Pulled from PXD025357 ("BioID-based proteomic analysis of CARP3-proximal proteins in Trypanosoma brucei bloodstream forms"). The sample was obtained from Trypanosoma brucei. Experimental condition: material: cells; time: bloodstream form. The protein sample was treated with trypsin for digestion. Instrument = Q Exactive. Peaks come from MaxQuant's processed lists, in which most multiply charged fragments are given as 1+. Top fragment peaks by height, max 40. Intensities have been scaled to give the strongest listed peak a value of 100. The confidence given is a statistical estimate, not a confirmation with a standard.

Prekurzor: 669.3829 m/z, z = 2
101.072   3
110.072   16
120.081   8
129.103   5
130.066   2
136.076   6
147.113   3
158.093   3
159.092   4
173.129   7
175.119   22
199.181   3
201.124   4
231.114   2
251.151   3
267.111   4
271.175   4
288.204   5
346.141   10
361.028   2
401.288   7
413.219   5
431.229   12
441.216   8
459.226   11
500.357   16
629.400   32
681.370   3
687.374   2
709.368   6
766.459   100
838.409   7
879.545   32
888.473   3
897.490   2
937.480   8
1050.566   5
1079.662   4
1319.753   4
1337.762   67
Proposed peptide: (-17.03)-QFSLLHEVLIR, secure, 99%
Modifications: cyclisation to pyroglutamate on the N-terminus | Elemental formula: C63H100N16O16 | Monoisotopic mass: 1336.7503 Da | Error: +0.7 ppm | Explained intensity: 91% | Bond coverage: 9 of 10 | Protein: Calcium channel protein, putative (Tb10.70.4750, Q38BV7) | Organism: Trypanosoma brucei | Neutral mass: 1336.751 Da
Explained peaks:
766.46 y6
1337.76 p
629.40 y5
879.55 y7
175.12 y1
500.36 y4
110.07 imm. H
431.23 a4
459.23 b4
346.14 b3
441.22 b4-H2O
120.08 imm. F
937.48 b8
838.41 b7
401.29 y3
173.13 int SL-CO
709.37 b6
288.20 y2
1050.57 b9
201.12 int SL
271.18 y2-NH3
1079.66 y9
267.11 int HE
101.07 imm. Q
251.15 int LH
158.09 y1-NH3
681.37 a6
231.11 a2